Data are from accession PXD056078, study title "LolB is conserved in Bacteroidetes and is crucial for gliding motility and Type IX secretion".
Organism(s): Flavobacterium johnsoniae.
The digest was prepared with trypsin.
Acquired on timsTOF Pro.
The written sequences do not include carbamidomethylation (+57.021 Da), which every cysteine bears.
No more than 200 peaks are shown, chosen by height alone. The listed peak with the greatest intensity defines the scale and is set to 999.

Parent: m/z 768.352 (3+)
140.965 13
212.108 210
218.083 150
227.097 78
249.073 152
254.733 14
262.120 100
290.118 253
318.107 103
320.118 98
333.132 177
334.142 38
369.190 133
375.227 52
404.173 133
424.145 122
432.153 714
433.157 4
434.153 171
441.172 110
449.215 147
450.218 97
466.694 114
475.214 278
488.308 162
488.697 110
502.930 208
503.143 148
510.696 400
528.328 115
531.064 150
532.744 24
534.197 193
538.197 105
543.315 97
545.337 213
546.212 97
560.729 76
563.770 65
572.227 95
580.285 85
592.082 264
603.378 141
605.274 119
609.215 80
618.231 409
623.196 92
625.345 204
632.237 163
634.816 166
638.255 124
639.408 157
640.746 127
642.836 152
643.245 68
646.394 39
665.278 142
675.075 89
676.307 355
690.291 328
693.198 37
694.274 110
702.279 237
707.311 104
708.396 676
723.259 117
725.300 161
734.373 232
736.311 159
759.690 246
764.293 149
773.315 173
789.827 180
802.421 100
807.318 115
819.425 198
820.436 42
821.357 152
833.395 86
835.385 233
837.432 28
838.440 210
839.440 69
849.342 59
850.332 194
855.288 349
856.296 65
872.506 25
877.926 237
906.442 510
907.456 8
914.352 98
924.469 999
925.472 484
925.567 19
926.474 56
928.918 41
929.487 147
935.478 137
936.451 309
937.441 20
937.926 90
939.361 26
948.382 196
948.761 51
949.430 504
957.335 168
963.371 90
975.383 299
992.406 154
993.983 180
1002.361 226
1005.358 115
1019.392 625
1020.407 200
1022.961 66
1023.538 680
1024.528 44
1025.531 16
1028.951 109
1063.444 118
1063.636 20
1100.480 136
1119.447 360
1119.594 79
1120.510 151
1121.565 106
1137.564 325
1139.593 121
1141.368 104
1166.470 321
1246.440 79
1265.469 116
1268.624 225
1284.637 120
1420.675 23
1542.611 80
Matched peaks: y3 +DLK = 375.227, y4 +L = 488.308, y5 +G = 545.337, y6 +Y = 708.396, y7 +E = 837.432, y8 +S = 924.469, y9 +V = 1023.538, y10 +N = 1137.564, y11 +F = 1284.637, y11(2+) = 642.836, y16(2+) = 936.451, b3 +DMA = 318.107, b4 +N = 432.153, b6 +PN = 643.245, b9 +DNF = 1019.392, b10 +F = 1166.470, y7-H2O = 819.425, y8-H2O = 906.442, b8-NH3 = 855.288, b9-NH3 = 1002.361, a3 = 290.118, internal NPND = 441.172, b4 iso1 = 433.157, b8-NH3 iso1 = 856.296, y8 iso1 = 925.472, y8 iso2 = 926.474
Possible sequences:
  DMANPNDNFFNVSEYGLDLK - 90%
Modified residues: none
Formula: C101H147N25O35S
Calculated mass: 2302.0212 Da
Intensity explained: 34%
Cleavages seen: 12 of 19
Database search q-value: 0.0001